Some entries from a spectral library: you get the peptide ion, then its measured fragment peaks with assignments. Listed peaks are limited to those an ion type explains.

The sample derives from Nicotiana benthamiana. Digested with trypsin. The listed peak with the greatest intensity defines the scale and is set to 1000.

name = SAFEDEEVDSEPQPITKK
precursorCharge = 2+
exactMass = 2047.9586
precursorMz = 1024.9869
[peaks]
275.204 (160) [y2]
376.249 (304) [y3]
550.211 (158) [b5]
586.391 (375) [y5]
679.247 (131) [b6]
808.300 (303) [b7]
811.498 (1000) [y7]
872.408 (137) [y15²⁺]
907.377 (329) [b8]
940.549 (159) [y8]
1142.601 (282) [y10]
1220.479 (147) [b11-H2O]
1241.685 (127) [y11]
1890.881 (253) [y16]
Match confidence: 0.99

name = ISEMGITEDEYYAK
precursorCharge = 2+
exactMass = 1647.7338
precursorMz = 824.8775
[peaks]
312.151 (153) [b3-H2O]
346.123 (68) [TED internal]
374.118 (88) [EDE internal]
381.213 (92) [y3]
405.143 (134) [SEMG internal]
431.199 (98) [EMGI internal]
490.232 (71) [a5]
500.212 (105) [b5-H2O]
518.228 (418) [b5]
544.271 (81) [y4]
603.313 (224) [a6]
631.314 (68) [b6]
673.316 (233) [y5]
768.333 (116) [y13²⁺]
788.353 (273) [y6]
816.375 (186) [precursor-NH3²⁺]
917.383 (304) [y7]
958.422 (67) [b9-H2O]
1000.440 (88) [y8-H2O]
1018.437 (1000) [y8]
1131.538 (119) [y9]
1188.531 (411) [y10]
1319.587 (168) [y11]
Match confidence: 0.99

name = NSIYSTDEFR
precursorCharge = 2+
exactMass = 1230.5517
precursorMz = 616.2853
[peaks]
297.152 (31) [b3-H2O]
478.235 (31) [b4]
515.750 (26) [y8²⁺]
566.259 (86) [y4]
607.780 (77) [precursor-NH3²⁺]
667.307 (151) [y5]
736.329 (30) [y6-H2O]
754.332 (633) [y6]
917.398 (1000) [y7]
1030.488 (88) [y8]
Match confidence: 0.99